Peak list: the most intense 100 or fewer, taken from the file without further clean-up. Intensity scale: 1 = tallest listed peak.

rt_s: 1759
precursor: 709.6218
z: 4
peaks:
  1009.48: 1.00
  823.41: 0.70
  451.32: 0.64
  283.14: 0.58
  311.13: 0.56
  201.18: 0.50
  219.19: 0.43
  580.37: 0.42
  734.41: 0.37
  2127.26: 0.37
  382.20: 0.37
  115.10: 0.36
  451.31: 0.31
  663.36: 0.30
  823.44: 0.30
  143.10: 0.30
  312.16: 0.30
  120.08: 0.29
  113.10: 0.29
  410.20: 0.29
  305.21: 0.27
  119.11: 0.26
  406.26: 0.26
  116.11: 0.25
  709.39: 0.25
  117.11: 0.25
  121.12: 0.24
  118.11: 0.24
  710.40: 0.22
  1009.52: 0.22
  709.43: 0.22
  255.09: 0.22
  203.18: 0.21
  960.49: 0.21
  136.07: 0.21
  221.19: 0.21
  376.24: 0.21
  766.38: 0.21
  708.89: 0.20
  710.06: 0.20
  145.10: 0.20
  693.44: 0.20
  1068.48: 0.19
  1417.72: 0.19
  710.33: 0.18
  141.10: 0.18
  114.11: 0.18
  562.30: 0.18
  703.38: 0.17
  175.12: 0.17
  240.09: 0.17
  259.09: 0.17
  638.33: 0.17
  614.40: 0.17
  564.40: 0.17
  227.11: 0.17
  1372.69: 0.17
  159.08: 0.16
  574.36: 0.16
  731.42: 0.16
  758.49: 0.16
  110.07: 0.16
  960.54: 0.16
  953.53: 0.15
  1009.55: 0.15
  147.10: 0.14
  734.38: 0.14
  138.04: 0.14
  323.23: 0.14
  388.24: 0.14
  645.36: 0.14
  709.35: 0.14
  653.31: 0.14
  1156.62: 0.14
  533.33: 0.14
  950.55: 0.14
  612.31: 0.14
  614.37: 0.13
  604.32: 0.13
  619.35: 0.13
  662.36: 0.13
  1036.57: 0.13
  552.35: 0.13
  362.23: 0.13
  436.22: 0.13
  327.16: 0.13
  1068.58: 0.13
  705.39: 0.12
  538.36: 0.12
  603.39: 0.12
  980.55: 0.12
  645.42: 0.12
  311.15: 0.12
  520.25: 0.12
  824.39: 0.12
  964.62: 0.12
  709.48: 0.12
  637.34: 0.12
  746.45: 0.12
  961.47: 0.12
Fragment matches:
| m/z | ion |
|---|---|
| 451.32 | y1 |
| 580.37 | y2 |
| 115.10 | reporter ion |
| 663.36 | b4 |
| 113.10 | reporter ion |
| 119.11 | reporter ion |
| 116.11 | reporter ion |
| 117.11 | reporter ion |
| 121.12 | reporter ion |
| 118.11 | reporter ion |
| 960.49 | b7 |
| 376.24 | b1 |
| 693.44 | y3 |
| 114.11 | reporter ion |
| 562.30 | b3 |
| 953.53 | y5 |
| 734.38 | y11(2+) |
| 645.36 | b4-H2O |
| 1156.62 | b9 |
Peptide call: (+304.21)-AEGTAPEPVDPSAAAVDMELEK(+304.21) (prob. 90%)
Mods: an iTRAQ 8-plex tag on the N-terminus and an iTRAQ 8-plex tag on K22
Monoisotopic mass: 2834.4469 Da
Precursor error: +3.9 ppm
Cleavages seen: 10 of 21
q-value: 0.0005
Neutral mass: 2834.458 Da
Order taken from the database: E2-G3, A5-E7, P8-V9, D10-P11, S12-D17, M18-E19

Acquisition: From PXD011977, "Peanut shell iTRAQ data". Derived from Arachis hypogaea. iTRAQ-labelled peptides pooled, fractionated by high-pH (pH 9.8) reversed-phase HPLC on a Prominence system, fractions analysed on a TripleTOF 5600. Conditions of this sample: run type: fraction series; material: shell; extract: high-pH reversed-phase peptide fraction; itraq channels: mixed treatment conditions. The enzyme used for digestion was trypsin. MS/MS acquired on TripleTOF 5600.